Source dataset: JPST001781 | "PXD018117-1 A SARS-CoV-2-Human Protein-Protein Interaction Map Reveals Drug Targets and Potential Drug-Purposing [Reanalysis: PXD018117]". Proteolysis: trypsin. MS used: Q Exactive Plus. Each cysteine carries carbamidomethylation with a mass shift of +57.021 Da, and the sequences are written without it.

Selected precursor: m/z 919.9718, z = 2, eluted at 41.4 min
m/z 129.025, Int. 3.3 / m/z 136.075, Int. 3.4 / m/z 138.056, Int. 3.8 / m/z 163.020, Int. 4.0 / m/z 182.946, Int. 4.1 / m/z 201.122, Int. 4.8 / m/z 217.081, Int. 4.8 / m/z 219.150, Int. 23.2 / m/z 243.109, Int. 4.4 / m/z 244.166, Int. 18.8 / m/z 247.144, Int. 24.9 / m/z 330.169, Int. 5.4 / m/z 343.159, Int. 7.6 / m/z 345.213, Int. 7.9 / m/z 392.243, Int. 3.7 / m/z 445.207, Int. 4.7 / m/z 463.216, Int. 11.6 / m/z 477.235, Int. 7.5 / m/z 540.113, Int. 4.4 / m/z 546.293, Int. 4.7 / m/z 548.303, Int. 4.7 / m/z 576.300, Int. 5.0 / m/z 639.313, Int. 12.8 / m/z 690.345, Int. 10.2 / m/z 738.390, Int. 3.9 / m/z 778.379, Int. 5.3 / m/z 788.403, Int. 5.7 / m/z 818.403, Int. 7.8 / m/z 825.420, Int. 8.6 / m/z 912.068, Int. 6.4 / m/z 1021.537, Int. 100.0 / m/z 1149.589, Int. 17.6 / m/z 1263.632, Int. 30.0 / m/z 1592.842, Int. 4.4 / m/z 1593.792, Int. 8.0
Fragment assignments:
- y2 +PK, 244.166
- y3 +T, 345.213
- y5 +YM, 639.313
- y6 +V, 738.390
- y7 +S, 825.420
- y9 +PV, 1021.537
- y10 +Q, 1149.589
- y11 +N, 1263.632
- b2 +FV, 247.144
- b4 +TD, 463.216
- b5 +L, 576.300
- b6 +N, 690.345
- b7 +Q, 818.403
- y14-17^2+, 788.403
- b4-18, 445.207
- a2, 219.150
- int(VT), 201.122
- int(TD), 217.081
- int(NQ), 243.109
- int(DLN), 343.159
- int(PVSVY), 546.293
- Imm-Y, 136.075
Sequences that fit:
1. FVTDLNQPVSVYMTPK (0.99)
Elemental formula: C84H131N19O25S
Precursor mass error: +0.3 ppm
Backbone bonds with an ion: 10 of 15
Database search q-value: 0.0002